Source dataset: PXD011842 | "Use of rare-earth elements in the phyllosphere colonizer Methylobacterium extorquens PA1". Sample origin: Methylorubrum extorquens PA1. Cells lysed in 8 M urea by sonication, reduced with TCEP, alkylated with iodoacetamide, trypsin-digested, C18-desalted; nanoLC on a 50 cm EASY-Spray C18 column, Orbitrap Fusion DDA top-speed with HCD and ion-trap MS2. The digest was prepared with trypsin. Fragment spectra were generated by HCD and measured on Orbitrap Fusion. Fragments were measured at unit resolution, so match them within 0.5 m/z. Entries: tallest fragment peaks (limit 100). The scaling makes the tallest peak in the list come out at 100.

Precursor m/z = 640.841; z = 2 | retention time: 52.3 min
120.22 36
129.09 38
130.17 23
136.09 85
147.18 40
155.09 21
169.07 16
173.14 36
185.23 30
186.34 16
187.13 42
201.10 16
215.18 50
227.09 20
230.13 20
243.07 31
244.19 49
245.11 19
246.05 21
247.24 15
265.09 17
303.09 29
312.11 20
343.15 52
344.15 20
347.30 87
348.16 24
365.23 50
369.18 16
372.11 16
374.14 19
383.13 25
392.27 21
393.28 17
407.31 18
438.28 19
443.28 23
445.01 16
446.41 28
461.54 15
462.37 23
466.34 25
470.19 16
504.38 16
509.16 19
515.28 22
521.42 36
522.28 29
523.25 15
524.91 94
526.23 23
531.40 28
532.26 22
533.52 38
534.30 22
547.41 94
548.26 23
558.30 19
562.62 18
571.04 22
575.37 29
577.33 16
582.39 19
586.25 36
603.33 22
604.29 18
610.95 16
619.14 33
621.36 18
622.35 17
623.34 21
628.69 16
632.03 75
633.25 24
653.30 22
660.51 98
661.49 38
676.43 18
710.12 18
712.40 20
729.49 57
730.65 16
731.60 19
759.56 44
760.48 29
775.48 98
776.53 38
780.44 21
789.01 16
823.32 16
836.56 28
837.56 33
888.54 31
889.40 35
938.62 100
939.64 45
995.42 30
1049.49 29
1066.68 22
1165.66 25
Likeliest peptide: VDQYDITVTVK (99%)
Mods: none
Molecular formula: C57H93N13O20
Cleavages seen: 8 of 10
Protein match: Small ribosomal subunit protein uS9 (rpsI, A9W606)
Position in protein: 89-99
Species: Methylorubrum extorquens
Stretches of unproven order: V1-D2, T9-V10
Labelled peaks: y1-H2O at 129.09, imm(Y) at 136.09, y1 at 147.18, a2 at 187.13, b2 at 215.18, b3 at 343.15, y3 at 347.30, y4 at 446.41, y5 at 547.41, y5 iso1 at 548.26, b5-H2O at 603.33, b5 at 621.36, prec-H2O++ at 632.03, y6 at 660.51, y6 iso1 at 661.49, y7 at 775.48, y7 iso1 at 776.53, y8 at 938.62, y8 iso1 at 939.64, y9 at 1066.68